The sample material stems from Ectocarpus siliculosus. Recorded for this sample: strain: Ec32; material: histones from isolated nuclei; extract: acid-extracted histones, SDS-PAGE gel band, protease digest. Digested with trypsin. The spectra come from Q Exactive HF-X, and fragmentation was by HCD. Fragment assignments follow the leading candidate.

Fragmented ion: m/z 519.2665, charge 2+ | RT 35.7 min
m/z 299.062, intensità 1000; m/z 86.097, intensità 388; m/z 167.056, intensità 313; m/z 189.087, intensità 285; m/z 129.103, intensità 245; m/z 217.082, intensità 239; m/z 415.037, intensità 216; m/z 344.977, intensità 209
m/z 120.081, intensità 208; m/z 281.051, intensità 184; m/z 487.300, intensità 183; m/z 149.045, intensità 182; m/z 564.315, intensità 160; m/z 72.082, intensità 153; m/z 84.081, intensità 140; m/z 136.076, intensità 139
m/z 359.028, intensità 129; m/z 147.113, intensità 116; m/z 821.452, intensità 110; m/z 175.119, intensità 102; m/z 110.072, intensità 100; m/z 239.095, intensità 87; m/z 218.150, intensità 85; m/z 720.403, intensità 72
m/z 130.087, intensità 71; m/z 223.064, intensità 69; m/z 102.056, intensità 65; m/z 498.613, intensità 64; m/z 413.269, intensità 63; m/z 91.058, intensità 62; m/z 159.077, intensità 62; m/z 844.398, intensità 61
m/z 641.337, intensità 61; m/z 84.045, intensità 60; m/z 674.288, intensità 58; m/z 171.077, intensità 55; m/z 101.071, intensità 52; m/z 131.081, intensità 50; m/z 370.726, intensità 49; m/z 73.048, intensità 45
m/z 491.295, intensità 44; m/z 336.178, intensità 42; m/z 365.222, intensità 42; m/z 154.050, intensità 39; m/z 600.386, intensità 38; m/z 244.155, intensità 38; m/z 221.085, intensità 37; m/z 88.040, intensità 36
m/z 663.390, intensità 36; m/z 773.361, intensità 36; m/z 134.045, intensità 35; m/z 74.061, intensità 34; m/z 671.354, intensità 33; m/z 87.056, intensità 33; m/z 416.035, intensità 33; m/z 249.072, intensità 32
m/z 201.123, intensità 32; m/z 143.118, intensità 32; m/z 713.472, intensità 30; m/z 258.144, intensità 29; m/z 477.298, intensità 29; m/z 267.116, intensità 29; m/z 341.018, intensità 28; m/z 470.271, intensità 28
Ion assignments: imm. V 72.08; imm. T 74.06; imm. E-H2O 84.05; imm. K-NH3 84.08; imm. E 102.06; imm. F 120.08; y1-H2O 129.10; y1-NH3 130.09; y1 147.11; a2 189.09; y2-NH3 201.12; b2 217.08; y2 218.15; internal-TGV 258.14; y3 365.22; y6 564.32; y8 720.40; y9 821.45
Best hit: SETGVGAAFAK
Assignment confidence: almost certain, 99%
Could also be: none
Calculated monoisotopic mass: 1036.5189 Da
Intensity explained: 31%
Backbone bonds with an ion: 6 of 10
Protein match: Uncharacterized protein (Esi_0023_0016, D8LIT4)
Residues whose order the peaks leave open: S1-E2, G4-V5, G6-A8